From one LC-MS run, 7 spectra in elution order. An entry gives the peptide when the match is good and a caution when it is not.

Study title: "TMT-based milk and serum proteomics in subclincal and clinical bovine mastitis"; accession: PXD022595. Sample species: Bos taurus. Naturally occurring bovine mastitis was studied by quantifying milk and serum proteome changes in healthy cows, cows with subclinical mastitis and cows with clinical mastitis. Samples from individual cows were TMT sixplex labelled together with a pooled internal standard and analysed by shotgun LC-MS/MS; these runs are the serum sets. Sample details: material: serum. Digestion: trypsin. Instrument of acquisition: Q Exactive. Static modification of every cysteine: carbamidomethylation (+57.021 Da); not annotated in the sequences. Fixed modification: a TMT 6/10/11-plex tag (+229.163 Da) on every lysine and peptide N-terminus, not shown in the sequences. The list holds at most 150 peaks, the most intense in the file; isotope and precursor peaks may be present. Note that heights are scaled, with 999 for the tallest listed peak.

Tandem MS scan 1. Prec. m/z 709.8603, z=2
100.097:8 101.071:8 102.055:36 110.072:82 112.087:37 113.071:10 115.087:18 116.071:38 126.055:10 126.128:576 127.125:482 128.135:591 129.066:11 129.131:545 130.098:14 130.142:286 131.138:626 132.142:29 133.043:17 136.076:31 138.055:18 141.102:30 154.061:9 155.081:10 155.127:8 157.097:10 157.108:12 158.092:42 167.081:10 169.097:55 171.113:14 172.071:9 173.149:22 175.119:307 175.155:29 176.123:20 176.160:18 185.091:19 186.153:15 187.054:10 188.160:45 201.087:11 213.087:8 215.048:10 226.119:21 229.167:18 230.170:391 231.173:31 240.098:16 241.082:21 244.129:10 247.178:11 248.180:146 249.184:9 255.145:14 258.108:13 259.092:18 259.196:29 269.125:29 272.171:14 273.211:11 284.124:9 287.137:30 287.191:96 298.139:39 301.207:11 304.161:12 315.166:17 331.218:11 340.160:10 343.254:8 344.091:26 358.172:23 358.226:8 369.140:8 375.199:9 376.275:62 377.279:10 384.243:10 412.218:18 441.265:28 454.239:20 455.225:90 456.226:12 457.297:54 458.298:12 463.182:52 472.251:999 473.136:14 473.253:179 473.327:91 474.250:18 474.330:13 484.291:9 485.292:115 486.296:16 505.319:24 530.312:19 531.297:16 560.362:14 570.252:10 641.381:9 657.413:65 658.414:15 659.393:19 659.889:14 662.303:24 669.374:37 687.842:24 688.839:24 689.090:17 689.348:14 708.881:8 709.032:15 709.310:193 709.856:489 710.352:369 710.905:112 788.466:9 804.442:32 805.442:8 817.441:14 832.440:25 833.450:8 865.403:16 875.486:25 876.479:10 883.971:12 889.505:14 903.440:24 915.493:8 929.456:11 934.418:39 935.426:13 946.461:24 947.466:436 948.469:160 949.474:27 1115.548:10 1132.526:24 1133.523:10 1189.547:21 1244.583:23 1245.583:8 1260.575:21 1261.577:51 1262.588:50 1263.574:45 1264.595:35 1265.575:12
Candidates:
- GPTPSYDPAER - 99%
Peak identities: 102.055 Imm-E | 112.087 Imm-R-NH3 | 126.128 tag reporter | 127.125 tag reporter | 128.135 tag reporter | 129.131 tag reporter | 130.142 tag reporter | 131.138 tag reporter | 132.142 tag reporter 13C | 136.076 Imm-Y | 141.102 int. PA-CO | 157.097 int. PS-CO | 157.108 y1-H2O+ | 158.092 y1-NH3+ | 167.081 int. PS-H2O | 169.097 int. PA | 175.119 y1+ | 176.123 y1+ 13C | 185.091 int. PS | 201.087 int. AE | 213.087 int. DP | 230.170 whole tag | 231.173 whole tag 13C | 259.196 a1+ | 284.124 int. DPA | 287.137 y2-NH3+ | 287.191 b1+ | 298.139 int. PAE | 304.161 y2+ | 358.172 y3-NH3+ | 375.199 y3+ | 384.243 b2+ | 454.239 y4-H2O+ | 455.225 y4-NH3+ | 456.226 y4-NH3+ 13C | 457.297 a3+ | 458.298 a3+ 13C | 463.182 int. PSYD | 472.251 y4+ | 473.253 y4+ 13C | 485.292 b3+ | 486.296 b3+ 13C | 570.252 y5-NH3+ | 641.381 a5+ | 669.374 b5+ | 709.856 p++ | 710.352 p++ 13C | 804.442 a6+ | 805.442 a6+ 13C | 832.440 b6+ | 833.450 b6+ 13C | 929.456 b7-H2O+ | 934.418 y8+ | 935.426 y8+ 13C | 947.466 b7+ | 948.469 b7+ 13C | 949.474 b7+ 13C2 | 1115.548 b9+ | 1132.526 y10+ | 1133.523 y10+ 13C

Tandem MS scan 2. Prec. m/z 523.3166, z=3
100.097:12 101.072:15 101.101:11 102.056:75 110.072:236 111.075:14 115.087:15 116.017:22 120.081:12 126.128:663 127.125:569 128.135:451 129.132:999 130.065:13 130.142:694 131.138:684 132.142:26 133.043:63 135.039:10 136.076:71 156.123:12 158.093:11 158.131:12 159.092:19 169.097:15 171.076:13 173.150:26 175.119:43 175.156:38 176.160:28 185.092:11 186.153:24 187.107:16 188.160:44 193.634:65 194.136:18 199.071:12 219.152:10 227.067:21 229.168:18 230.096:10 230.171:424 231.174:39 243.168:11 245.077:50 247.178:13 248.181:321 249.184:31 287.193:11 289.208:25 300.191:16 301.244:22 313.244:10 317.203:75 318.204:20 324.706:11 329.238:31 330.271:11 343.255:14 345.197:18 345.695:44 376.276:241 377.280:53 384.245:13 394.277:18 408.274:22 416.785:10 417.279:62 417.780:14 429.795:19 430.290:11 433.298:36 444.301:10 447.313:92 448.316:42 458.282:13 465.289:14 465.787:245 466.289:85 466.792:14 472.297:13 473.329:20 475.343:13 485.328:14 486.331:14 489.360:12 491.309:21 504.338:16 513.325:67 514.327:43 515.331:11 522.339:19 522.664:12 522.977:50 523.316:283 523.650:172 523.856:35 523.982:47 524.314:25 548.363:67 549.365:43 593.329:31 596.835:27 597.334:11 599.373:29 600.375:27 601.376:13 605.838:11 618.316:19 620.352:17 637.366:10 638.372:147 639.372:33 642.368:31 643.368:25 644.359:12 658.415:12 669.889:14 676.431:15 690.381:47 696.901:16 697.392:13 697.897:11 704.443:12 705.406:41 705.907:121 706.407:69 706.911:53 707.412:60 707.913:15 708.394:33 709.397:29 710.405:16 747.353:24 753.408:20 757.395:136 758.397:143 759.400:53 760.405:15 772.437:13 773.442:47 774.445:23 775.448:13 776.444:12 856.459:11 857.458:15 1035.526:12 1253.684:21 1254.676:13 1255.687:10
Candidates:
- VKEN[Deamidated]FDK - 95%
Peak identities: 102.056 Imm-E | 120.081 Imm-F | 126.128 tag reporter | 127.125 tag reporter | 128.135 tag reporter | 129.132 tag reporter | 130.142 tag reporter | 131.138 tag reporter | 132.142 tag reporter 13C | 230.171 whole tag | 231.174 whole tag 13C | 301.244 a1+ | 329.238 b1+ | 376.276 y1+ | 377.280 y1+ 13C | 408.274 b3++ | 465.787 b4++ | 466.289 b4++ 13C | 466.792 b4++ 13C2 | 523.316 p+++ | 523.650 p+++ 13C | 523.982 p+++ 13C2 | 524.314 p+++ 13C3 | 596.835 b6++ | 597.334 b6++ 13C | 620.352 y6++ | 638.372 y3+ | 639.372 y3+ 13C

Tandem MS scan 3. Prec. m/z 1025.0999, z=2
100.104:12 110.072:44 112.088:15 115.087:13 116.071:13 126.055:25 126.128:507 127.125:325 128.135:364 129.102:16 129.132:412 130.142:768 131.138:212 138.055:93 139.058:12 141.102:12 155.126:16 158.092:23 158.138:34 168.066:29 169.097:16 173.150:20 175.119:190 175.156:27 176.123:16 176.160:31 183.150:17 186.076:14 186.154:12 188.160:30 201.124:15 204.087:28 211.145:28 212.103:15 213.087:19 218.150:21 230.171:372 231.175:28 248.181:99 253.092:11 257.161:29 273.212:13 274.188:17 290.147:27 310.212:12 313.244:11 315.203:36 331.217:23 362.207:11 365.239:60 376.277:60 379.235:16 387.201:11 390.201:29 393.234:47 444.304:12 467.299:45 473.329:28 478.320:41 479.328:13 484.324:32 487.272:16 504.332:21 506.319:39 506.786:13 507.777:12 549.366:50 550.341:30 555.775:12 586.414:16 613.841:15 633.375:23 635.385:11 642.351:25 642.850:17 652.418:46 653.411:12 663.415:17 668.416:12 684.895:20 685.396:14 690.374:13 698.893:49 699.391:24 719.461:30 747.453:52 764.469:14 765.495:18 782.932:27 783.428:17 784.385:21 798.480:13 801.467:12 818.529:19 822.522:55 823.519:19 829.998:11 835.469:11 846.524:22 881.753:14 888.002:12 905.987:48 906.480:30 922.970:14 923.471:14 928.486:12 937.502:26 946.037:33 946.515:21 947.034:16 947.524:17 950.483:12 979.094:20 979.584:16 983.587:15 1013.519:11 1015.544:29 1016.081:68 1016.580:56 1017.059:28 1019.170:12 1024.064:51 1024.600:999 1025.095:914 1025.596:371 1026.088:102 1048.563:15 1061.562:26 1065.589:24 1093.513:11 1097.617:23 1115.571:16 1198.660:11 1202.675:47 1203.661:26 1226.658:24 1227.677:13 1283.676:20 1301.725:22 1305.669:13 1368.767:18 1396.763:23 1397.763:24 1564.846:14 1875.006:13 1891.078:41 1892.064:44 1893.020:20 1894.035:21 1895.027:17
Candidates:
- CKVHNEGLPAPIVR selected as M+1 - 99%
Peak identities: 110.072 Imm-H | 112.088 Imm-R-NH3 | 126.128 tag reporter | 127.125 tag reporter | 128.135 tag reporter | 129.132 tag reporter | 130.142 tag reporter | 131.138 tag reporter | 158.092 y1-NH3+ | 175.119 y1+ | 176.123 y1+ 13C | 230.171 whole tag | 231.175 whole tag 13C | 257.161 y2-NH3+ | 274.188 y2+ | 310.212 int. PIV | 362.207 a1+ | 379.235 int. LPAP | 390.201 b1+ | 467.299 y4-NH3+ | 484.324 y4+ | 635.385 y6-NH3+ | 642.351 b7++ | 642.850 b7++ 13C | 652.418 y6+ | 690.374 b8-NH3++ | 698.893 b8++ | 699.391 b8++ 13C | 719.461 a2+ | 747.453 b2+ | 765.495 y7+ | 782.932 b10++ | 783.428 b10++ 13C | 818.529 a3+ | 822.522 y8+ | 823.519 y8+ 13C | 829.998 y13++ | 846.524 b3+ | 888.002 b12++ | 983.587 b4+ | 1016.081 p-NH3++ | 1016.580 p-NH3++ 13C | 1048.563 y10-NH3+ | 1065.589 y10+ | 1097.617 b5+ | 1202.675 y11+ | 1226.658 b6+ | 1283.676 b7+ | 1301.725 y12+ | 1396.763 b8+ | 1397.763 b8+ 13C | 1564.846 b10+

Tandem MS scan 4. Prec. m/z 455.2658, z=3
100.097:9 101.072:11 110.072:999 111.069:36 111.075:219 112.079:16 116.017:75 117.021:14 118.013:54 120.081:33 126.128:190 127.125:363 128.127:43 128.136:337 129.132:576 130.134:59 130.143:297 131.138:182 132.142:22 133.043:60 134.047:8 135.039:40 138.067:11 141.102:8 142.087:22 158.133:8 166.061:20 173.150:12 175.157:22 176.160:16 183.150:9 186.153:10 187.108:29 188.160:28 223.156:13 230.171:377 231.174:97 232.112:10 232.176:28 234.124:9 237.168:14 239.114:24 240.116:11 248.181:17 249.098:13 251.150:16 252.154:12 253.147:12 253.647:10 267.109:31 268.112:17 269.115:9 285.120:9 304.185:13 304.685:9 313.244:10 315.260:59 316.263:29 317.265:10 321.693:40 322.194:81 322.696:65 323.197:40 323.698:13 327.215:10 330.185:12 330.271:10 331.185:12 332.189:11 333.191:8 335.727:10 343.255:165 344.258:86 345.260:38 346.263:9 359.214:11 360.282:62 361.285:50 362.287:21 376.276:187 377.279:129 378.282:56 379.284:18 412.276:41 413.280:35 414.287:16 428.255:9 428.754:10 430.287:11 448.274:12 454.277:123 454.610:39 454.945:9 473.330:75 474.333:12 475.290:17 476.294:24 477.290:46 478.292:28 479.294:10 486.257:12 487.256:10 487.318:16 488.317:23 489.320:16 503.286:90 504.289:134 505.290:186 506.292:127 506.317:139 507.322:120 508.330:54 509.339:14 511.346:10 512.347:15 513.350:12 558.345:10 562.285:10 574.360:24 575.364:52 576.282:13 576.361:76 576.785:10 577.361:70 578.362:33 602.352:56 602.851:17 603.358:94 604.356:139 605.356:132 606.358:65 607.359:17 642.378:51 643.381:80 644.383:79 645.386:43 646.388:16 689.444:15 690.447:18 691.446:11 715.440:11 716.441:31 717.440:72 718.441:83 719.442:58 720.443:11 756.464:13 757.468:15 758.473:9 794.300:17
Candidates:
- IPMAPSCK selected as M+2 - 25%
Peak identities: 126.128 tag reporter | 127.125 tag reporter | 128.127 tag reporter | 128.136 tag reporter | 129.132 tag reporter | 130.134 tag reporter | 130.143 tag reporter | 131.138 tag reporter | 132.142 tag reporter 13C | 133.043 Imm-C(cam) | 134.047 Imm-C(cam) 13C | 230.171 whole tag | 231.174 whole tag 13C | 232.176 whole tag 13C2 | 315.260 a1+ | 316.263 a1+ 13C | 317.265 a1+ 13C2 | 343.255 b1+ | 344.258 b1+ 13C | 345.260 b1+ 13C2 | 346.263 b1+ 13C3 | 376.276 y1+ | 642.378 b4+ | 643.381 b4+ 13C | 644.383 b4+ 13C2 | 645.386 b4+ 13C3

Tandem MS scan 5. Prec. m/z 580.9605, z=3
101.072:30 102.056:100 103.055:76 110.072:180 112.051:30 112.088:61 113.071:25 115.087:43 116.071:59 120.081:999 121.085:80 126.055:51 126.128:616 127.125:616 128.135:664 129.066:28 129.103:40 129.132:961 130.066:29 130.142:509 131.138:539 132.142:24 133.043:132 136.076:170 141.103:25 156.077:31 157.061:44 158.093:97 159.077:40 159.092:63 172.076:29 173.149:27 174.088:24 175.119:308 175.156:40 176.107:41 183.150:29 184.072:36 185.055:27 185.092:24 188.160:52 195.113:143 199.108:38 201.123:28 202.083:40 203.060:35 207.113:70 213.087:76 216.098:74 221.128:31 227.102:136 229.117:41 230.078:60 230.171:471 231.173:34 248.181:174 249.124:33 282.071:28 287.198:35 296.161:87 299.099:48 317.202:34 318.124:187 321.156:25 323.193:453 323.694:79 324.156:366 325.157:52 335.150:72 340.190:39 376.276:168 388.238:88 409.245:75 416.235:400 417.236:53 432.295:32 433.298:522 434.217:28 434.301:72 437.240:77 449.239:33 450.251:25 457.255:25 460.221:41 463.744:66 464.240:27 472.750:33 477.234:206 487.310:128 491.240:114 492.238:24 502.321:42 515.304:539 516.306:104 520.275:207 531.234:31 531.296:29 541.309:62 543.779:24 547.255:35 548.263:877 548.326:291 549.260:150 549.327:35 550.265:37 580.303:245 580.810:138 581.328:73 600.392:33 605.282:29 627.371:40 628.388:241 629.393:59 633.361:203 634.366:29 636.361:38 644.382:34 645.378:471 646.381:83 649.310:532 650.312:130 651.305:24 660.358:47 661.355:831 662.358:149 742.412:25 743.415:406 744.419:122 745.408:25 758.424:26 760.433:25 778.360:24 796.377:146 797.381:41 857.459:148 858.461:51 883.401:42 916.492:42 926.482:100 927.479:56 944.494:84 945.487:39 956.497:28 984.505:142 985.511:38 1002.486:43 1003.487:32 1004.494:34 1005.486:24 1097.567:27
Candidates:
- GEVLDNSFTGGVCR selected as M+1 - 99%
Peak identities: 102.056 Imm-E | 112.088 Imm-R-NH3 | 120.081 Imm-F | 121.085 Imm-F 13C | 126.128 tag reporter | 127.125 tag reporter | 128.135 tag reporter | 129.132 tag reporter | 130.142 tag reporter | 131.138 tag reporter | 132.142 tag reporter 13C | 133.043 Imm-C(cam) | 158.093 y1-NH3+ | 159.077 int. TG | 174.088 int. NS-CO | 175.119 y1+ | 184.072 int. NS-H2O | 201.123 int. EV-CO | 202.083 int. NS | 216.098 int. TGG | 221.128 int. FT-CO | 229.117 int. EV | 230.078 int. DN | 230.171 whole tag | 231.173 whole tag 13C | 249.124 int. FT | 318.124 y2-NH3+ | 335.150 y2+ | 388.238 a2+ | 416.235 b2+ | 417.236 b2+ 13C | 434.217 y3+ | 487.310 a3+ | 491.240 y4+ | 515.304 b3+ | 516.306 b3+ 13C | 531.234 y5-NH3+ | 548.263 y5+ | 600.392 a4+ | 628.388 b4+ | 629.393 b4+ 13C | 649.310 y6+ | 650.312 y6+ 13C | 743.415 b5+ | 744.419 b5+ 13C | 796.377 y7+ | 797.381 y7+ 13C | 857.459 b6+ | 858.461 b6+ 13C | 916.492 a7+ | 926.482 b7-H2O+ | 927.479 b7-H2O+ 13C | 944.494 b7+

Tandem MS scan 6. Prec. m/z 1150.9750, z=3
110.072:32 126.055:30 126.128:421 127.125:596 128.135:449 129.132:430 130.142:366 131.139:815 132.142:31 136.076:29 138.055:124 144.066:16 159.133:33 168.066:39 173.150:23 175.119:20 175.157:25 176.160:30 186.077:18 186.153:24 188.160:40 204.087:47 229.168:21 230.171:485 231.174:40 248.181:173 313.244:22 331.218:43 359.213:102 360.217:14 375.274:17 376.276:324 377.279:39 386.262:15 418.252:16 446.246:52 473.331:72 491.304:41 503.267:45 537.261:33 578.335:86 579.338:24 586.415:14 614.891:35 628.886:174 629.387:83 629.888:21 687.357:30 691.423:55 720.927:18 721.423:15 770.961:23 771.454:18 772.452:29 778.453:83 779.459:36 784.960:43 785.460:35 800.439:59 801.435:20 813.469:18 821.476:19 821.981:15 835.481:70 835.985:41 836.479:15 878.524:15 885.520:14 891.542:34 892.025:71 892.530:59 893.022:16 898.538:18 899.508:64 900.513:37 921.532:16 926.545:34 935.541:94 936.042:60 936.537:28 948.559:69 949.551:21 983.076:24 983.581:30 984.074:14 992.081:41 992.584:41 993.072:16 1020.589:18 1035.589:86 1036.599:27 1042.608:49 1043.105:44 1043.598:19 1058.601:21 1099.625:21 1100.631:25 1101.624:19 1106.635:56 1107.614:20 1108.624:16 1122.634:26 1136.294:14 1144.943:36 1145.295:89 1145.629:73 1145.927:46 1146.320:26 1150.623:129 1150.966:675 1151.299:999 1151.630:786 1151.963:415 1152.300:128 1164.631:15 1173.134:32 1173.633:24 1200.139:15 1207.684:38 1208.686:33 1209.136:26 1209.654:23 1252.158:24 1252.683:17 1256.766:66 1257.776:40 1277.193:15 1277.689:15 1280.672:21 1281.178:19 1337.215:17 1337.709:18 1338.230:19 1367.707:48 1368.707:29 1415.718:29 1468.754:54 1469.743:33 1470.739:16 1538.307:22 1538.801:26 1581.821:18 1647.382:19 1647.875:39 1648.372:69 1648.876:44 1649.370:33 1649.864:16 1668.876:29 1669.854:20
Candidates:
- ESGPSLVKPSQTLSLTCTASGLSLSDK - 75%
Peak identities: 126.128 tag reporter | 127.125 tag reporter | 128.135 tag reporter | 129.132 tag reporter | 130.142 tag reporter | 131.139 tag reporter | 132.142 tag reporter 13C | 230.171 whole tag | 231.174 whole tag 13C | 331.218 a1+ | 359.213 b1+ | 360.217 b1+ 13C | 376.276 y1+ | 377.279 y1+ 13C | 418.252 a2+ | 446.246 b2+ | 491.304 y2+ | 503.267 b3+ | 578.335 y3+ | 579.338 y3+ 13C | 628.886 b8++ | 629.387 b8++ 13C | 629.888 b8++ 13C2 | 687.357 b5+ | 691.423 y4+ | 720.927 b10++ | 721.423 b10++ 13C | 778.453 y5+ | 779.459 y5+ 13C | 784.960 b11++ | 785.460 b11++ 13C | 800.439 b6+ | 801.435 b6+ 13C | 835.481 b12++ | 835.985 b12++ 13C | 836.479 b12++ 13C2 | 891.542 y6+ | 892.025 b13++ | 892.530 b13++ 13C | 899.508 b7+ | 900.513 b7+ 13C | 926.545 b14-H2O++ | 935.541 b14++ | 936.042 b14++ 13C | 936.537 b14++ 13C2 | 948.559 y7+ | 983.076 b15-H2O++ | 983.581 b15-H2O++ 13C | 984.074 b15-H2O++ 13C2 | 992.081 b15++ | 992.584 b15++ 13C | 1035.589 y8+ | 1036.599 y8+ 13C | 1042.608 b16++ | 1043.105 b16++ 13C | 1043.598 b16++ 13C2 | 1106.635 y9+ | 1122.634 b17++ | 1145.295 p-NH3+++ | 1145.629 p-NH3+++ 13C | 1164.631 b18-NH3++ | 1173.134 b18++ | 1173.633 b18++ 13C | 1200.139 b19-NH3++ | 1207.684 y10+ | 1208.686 y10+ 13C | 1256.766 b8+ | 1257.776 b8+ 13C | 1337.215 b22++ | 1337.709 b22++ 13C | 1367.707 y11+ | 1368.707 y11+ 13C | 1468.754 y12+ | 1538.307 b26++ | 1538.801 b26++ 13C | 1581.821 y13+ | 1668.876 y14+

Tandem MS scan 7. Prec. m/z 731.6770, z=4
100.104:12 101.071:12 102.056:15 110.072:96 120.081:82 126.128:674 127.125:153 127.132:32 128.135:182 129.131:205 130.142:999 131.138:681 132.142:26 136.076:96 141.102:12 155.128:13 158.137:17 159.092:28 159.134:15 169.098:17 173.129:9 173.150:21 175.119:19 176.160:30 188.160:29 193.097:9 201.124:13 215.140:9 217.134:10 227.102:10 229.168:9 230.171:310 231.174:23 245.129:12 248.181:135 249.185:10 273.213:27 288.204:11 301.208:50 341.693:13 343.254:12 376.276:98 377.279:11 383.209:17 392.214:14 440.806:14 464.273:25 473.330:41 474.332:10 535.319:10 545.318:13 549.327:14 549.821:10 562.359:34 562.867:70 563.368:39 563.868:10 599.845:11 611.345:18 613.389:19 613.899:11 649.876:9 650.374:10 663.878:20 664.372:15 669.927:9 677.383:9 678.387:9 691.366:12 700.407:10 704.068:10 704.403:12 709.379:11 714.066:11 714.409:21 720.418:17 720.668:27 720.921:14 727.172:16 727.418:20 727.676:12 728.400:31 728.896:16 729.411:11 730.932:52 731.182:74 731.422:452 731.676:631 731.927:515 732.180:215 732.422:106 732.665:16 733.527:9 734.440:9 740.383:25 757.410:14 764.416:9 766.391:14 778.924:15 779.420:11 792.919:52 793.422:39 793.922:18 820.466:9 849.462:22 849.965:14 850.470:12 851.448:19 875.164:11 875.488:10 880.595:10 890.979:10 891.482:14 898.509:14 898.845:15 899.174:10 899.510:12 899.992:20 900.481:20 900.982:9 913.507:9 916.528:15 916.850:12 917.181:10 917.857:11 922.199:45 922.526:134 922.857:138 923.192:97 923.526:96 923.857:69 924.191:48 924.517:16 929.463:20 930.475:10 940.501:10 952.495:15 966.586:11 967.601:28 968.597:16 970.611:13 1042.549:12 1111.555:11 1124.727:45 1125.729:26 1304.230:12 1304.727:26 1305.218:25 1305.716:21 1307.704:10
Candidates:
- AYFEKTQEELTPFFKK selected as M+1 - 99%
Peak identities: 101.071 Imm-Q | 102.056 Imm-E | 120.081 Imm-F | 126.128 tag reporter | 127.125 tag reporter | 127.132 tag reporter | 128.135 tag reporter | 129.131 tag reporter | 130.142 tag reporter | 131.138 tag reporter | 132.142 tag reporter 13C | 136.076 Imm-Y | 230.171 whole tag | 231.174 whole tag 13C | 273.213 a1+ | 301.208 b1+ | 376.276 y1+ | 377.279 y1+ 13C | 440.806 y3++ | 464.273 b2+ | 549.327 b5++ | 562.867 y5++ | 563.368 y5++ 13C | 563.868 y5++ 13C2 | 599.845 b6++ | 611.345 b3+ | 613.389 y6++ | 663.878 b7++ | 669.927 y7++ | 727.172 p-NH3++++ | 727.418 p-NH3++++ 13C | 728.400 b8++ | 728.896 b8++ 13C | 731.422 p++++ | 731.676 p++++ 13C | 731.927 p++++ 13C2 | 732.180 p++++ 13C3 | 733.527 y2+ | 740.383 b4+ | 792.919 b9++ | 793.422 b9++ 13C | 793.922 b9++ 13C2 | 820.466 y14+++ | 849.462 b10++ | 849.965 b10++ 13C | 850.470 b10++ 13C2 | 880.595 y3+ | 890.979 b11-H2O++ | 891.482 b11-NH3++ | 899.992 b11++ | 1124.727 y5+ | 1125.729 y5+ 13C